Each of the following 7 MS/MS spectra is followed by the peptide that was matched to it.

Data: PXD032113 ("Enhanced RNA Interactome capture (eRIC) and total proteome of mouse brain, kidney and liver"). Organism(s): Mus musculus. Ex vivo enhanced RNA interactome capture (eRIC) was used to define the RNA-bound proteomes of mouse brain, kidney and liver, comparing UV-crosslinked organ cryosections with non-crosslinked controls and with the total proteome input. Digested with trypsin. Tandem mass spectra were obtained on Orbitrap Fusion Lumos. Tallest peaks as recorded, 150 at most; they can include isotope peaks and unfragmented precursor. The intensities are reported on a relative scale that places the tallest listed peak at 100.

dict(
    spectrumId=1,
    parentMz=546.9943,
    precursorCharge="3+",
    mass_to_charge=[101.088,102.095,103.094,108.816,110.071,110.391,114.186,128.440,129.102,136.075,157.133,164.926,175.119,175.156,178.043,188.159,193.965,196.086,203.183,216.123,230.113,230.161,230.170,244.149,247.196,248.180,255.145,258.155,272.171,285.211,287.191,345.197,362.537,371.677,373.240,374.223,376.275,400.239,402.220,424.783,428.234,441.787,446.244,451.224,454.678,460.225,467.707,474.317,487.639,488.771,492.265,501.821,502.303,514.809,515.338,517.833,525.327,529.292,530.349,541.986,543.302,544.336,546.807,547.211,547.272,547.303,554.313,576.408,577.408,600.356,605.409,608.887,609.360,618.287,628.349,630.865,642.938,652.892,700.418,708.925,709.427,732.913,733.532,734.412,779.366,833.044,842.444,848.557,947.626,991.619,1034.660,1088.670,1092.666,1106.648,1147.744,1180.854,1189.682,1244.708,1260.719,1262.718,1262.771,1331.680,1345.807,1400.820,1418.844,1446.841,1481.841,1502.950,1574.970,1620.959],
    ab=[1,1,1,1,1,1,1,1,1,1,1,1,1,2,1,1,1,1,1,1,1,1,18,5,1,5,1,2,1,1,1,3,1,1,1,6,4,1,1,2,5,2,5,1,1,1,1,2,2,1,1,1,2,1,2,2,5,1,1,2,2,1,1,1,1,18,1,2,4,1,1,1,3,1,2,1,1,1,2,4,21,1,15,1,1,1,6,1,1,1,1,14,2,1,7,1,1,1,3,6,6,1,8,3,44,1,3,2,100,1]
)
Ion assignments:
376.275 y1+
733.532 y2+
848.557 y3+
424.783 y3++
947.626 y4+
474.317 y4++
1034.660 y5+
517.833 y5++
1147.744 y6+
1262.771 y7+
428.234 b2-CH4SO+
628.349 b4-CH4SO+
842.444 b6-CH4SO+
230.170 cleaved tag
Sequence: [+229.1629]-M[+15.9949]DLSVDK[+229.1629]K[+229.1629], fairly high
Precursor mass error: -1.2 ppm
Observed mass: 1637.961 Da

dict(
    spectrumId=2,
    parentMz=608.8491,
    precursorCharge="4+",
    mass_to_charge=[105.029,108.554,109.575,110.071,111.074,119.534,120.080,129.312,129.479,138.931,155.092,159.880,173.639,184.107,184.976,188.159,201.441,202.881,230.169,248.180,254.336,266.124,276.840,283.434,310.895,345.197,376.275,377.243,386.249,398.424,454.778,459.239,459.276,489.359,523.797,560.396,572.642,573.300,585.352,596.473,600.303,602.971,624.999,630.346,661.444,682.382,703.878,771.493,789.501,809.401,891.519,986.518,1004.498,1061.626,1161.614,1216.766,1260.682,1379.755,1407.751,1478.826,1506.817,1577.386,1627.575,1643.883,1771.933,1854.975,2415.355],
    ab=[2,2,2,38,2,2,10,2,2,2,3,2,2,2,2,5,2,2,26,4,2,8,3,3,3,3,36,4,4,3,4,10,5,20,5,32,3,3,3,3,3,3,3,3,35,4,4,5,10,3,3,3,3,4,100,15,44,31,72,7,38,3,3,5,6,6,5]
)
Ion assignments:
376.275 y1+
489.359 y2+
560.396 y3+
661.444 y4+
789.501 y5+
459.239 b2+
459.276 b4++
523.797 b5++
1161.614 b6+
1260.682 b7+
1407.751 b8+
1506.817 b9+
1643.883 b10+
1771.933 b11+
624.999 b12+++
771.493 y5-H2O+
386.249 y5-H2O++
454.778 y6-H2O++
1854.975 b12-H2O+
1379.755 a8+
1478.826 a9+
266.124 int(HQ)
110.071 immonium H
120.080 immonium F
230.169 cleaved tag
111.074 immonium H 13C
Sequence: [+229.1629]-NDTK[+229.1629]EDVFVHQTAIK[+229.1629], high
Precursor mass error: -0.3 ppm
Observed mass: 2431.367 Da

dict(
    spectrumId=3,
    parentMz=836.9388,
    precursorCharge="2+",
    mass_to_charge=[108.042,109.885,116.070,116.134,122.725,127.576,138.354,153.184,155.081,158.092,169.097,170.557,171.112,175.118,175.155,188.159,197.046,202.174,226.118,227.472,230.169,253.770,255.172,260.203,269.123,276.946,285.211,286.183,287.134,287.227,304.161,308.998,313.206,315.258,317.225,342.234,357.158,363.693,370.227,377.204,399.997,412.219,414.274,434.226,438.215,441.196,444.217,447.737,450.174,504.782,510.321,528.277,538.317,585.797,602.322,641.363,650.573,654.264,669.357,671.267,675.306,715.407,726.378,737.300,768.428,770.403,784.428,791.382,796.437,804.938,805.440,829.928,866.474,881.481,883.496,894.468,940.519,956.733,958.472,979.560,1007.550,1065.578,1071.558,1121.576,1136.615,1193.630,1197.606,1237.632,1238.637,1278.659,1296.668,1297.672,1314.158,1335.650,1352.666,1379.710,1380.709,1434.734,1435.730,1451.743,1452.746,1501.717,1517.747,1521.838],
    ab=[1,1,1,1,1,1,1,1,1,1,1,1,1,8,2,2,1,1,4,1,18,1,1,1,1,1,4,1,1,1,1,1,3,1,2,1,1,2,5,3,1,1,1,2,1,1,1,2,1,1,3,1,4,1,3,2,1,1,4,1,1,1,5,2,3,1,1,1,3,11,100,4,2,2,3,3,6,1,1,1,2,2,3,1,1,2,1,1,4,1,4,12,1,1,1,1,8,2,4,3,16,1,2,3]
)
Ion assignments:
175.118 y1+
304.161 y2+
715.407 y7+
883.496 y9+
940.519 y10+
1296.668 y14+
377.204 b1+
434.226 b2+
958.472 b8+
1071.558 b9+
158.092 y1-NH3+
287.134 y2-NH3+
528.277 y5-NH3+
768.428 y8-H2O+
866.474 y9-NH3+
1278.659 y14-H2O+
370.227 b2-CH4SO+
538.317 b4-CH4SO+
669.357 b5-CH4SO+
726.378 b6-CH4SO+
894.468 b8-CH4SO+
1007.550 b9-CH4SO+
804.938 prec-CH4SO++
230.169 cleaved tag
Sequence: [+229.1629]-M[+15.9949]GPAMGPALGAGIER, fairly high
Precursor mass error: -0.5 ppm
Observed mass: 1671.863 Da

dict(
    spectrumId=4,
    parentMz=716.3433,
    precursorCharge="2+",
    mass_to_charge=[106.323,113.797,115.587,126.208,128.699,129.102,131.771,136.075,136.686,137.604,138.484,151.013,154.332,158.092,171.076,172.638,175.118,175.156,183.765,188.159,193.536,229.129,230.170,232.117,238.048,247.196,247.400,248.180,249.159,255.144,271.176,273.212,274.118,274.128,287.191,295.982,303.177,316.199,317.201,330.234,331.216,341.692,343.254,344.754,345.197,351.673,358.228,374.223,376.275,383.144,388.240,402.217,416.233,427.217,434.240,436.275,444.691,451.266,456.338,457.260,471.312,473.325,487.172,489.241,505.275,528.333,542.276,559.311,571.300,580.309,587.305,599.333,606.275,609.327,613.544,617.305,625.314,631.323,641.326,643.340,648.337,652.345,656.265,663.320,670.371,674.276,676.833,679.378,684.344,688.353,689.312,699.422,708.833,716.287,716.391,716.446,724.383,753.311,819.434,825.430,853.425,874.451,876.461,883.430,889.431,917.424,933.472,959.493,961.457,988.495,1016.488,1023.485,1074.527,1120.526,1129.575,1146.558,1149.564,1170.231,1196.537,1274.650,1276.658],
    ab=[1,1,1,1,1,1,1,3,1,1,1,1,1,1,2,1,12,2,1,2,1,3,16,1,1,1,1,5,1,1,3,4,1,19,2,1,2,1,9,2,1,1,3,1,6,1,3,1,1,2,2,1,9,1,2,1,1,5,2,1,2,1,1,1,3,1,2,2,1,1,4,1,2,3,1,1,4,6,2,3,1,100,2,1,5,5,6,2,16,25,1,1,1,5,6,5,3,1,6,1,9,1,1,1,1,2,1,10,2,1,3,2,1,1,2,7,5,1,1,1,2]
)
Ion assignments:
175.118 y1+
451.266 y3+
580.309 y4+
679.378 y5+
883.430 y7+
345.197 b1+
402.217 b2+
606.275 b4+
753.311 b5+
158.092 y1-NH3+
271.176 y2-NH3+
434.240 y3-NH3+
819.434 y7-CH4SO+
1023.485 y9-CH4SO+
542.276 b4-CH4SO+
689.312 b5-CH4SO+
917.424 b7-CH4SO+
317.201 a1+
374.223 a2+
684.344 prec-CH4SO++
136.075 immonium Y
230.170 cleaved tag
Sequence: [+229.1629]-DGM[+15.9949]GM[+15.9949]VEYLR, fairly high
Precursor mass error: -1.1 ppm
Observed mass: 1430.672 Da

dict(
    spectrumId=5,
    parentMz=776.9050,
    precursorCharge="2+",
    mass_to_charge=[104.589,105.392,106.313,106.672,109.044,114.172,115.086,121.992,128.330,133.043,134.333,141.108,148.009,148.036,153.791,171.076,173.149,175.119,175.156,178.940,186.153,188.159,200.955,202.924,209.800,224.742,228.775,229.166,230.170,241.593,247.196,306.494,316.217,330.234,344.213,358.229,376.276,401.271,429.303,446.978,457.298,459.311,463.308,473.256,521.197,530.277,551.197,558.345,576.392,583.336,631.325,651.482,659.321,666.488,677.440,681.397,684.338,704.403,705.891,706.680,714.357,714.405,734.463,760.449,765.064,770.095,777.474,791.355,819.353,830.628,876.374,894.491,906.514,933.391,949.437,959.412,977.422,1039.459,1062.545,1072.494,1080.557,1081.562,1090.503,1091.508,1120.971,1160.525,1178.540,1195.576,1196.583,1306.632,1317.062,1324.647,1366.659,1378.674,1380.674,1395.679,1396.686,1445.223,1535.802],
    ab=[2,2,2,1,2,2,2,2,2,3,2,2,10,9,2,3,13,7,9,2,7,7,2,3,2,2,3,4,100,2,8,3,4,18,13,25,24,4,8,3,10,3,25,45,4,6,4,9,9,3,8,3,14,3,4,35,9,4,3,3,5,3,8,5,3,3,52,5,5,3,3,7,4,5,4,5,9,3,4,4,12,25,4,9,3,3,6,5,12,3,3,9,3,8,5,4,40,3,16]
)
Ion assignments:
376.276 y1+
463.308 y2+
576.392 y3+
677.440 y4+
734.463 y5+
894.491 y6+
1080.557 y8+
1195.576 y9+
358.229 b1+
473.256 b2+
530.277 b3+
659.321 b4+
819.353 b5+
876.374 b6+
977.422 b7+
1090.503 b8+
1062.545 y8-H2O+
959.412 b7-H2O+
1072.494 b8-H2O+
330.234 a1+
631.325 a4+
791.355 a5+
133.043 immonium C(cam)
230.170 cleaved tag
Sequence: [+229.1629]-QDGEC[+57.0215]GTLSK[+229.1629], high
Precursor mass error: -0.9 ppm
Observed mass: 1551.795 Da

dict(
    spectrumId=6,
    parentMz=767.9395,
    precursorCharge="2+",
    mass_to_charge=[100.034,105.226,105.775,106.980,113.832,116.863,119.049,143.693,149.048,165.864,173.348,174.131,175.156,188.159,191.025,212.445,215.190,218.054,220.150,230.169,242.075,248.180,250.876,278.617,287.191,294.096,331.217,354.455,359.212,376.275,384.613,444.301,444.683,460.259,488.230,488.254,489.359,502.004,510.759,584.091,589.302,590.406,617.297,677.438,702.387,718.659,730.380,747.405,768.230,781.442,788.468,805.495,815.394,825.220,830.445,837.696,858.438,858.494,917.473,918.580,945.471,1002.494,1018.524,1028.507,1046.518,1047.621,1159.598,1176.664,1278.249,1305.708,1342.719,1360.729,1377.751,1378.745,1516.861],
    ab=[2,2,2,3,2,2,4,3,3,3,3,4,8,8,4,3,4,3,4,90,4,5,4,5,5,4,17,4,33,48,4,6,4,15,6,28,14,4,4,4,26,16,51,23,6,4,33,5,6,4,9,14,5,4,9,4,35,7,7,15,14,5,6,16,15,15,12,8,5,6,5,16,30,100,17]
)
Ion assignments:
376.275 y1+
489.359 y2+
590.406 y3+
677.438 y4+
805.495 y5+
918.580 y6+
1047.621 y7+
1176.664 y8+
359.212 b1+
488.254 b2+
617.297 b3+
730.380 b4+
858.438 b5+
945.471 b6+
1046.518 b7+
1159.598 b8+
788.468 y5-NH3+
1028.507 b7-H2O+
331.217 a1+
460.259 a2+
589.302 a3+
702.387 a4+
830.445 a5+
917.473 a6+
1018.524 a7+
230.169 cleaved tag
Sequence: [+229.1629]-EEELQSTLK[+229.1629], high
Precursor mass error: -0.7 ppm
Observed mass: 1533.864 Da

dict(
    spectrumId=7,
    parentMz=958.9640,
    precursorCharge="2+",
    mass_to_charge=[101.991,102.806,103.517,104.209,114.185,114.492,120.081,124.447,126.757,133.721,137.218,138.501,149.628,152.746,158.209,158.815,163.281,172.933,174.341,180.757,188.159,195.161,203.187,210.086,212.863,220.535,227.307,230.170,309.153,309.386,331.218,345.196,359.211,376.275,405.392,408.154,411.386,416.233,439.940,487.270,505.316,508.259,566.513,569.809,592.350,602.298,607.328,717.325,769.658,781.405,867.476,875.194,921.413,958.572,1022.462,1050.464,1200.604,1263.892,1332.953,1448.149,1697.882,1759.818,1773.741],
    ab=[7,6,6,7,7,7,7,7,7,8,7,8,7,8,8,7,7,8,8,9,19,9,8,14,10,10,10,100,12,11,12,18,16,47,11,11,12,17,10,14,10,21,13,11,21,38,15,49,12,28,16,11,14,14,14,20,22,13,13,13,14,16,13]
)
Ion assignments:
376.275 y1+
505.316 y2+
592.350 y3+
867.476 y5+
1200.604 y8+
359.211 b1+
416.233 b2+
487.270 b3+
602.298 b4+
717.325 b5+
921.413 b7+
1050.464 b8+
331.218 a1+
1022.462 a8+
120.081 immonium F
230.170 cleaved tag
Sequence: [+229.1629]-EGADDFGEFQSEK[+229.1629], high
Precursor mass error: -3.7 ppm
Observed mass: 1915.913 Da